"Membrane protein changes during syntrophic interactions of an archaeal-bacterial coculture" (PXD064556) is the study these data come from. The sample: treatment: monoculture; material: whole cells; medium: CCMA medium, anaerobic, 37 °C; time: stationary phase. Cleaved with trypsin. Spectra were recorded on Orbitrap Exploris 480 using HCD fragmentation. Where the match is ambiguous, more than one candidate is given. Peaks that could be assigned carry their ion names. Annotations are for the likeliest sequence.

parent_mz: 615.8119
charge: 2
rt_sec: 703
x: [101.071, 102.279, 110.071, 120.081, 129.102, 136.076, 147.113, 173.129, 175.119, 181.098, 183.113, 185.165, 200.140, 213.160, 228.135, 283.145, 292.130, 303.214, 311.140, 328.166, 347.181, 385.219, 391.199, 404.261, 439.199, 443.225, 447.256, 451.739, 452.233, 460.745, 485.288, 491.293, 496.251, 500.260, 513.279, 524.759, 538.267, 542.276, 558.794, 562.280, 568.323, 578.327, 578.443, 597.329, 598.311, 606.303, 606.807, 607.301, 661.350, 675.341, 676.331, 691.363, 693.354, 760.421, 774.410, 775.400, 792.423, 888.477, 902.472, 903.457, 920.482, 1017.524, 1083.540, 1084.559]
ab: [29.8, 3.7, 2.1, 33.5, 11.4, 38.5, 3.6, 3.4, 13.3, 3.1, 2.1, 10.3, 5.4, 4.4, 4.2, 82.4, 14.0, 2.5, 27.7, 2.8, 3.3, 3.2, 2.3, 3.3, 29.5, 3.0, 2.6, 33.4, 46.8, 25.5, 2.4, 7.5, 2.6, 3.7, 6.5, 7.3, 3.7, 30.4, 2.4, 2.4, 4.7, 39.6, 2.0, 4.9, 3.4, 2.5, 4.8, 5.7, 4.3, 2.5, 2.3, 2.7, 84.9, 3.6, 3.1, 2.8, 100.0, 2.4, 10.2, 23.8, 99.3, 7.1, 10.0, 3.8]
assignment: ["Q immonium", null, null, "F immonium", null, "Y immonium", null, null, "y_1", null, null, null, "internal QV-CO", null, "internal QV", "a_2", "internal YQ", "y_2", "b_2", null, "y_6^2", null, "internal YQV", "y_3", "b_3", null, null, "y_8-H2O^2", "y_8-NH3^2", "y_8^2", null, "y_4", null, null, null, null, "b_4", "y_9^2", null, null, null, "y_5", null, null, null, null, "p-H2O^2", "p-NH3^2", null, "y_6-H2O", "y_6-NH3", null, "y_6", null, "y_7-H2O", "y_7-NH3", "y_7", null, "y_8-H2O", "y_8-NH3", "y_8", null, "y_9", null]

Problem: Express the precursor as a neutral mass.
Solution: 1229.609 Da, where the mass equals 2 times (m/z − 1.00728).

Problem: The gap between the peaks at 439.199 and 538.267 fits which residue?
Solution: The residue mass of valine (V) is 99.068, which matches the gap of 99.068.

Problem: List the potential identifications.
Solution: FYQVDSSTKR (prob. 99%)

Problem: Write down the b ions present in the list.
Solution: b2, b3 and b4.

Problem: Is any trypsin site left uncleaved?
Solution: n = 1; after K9.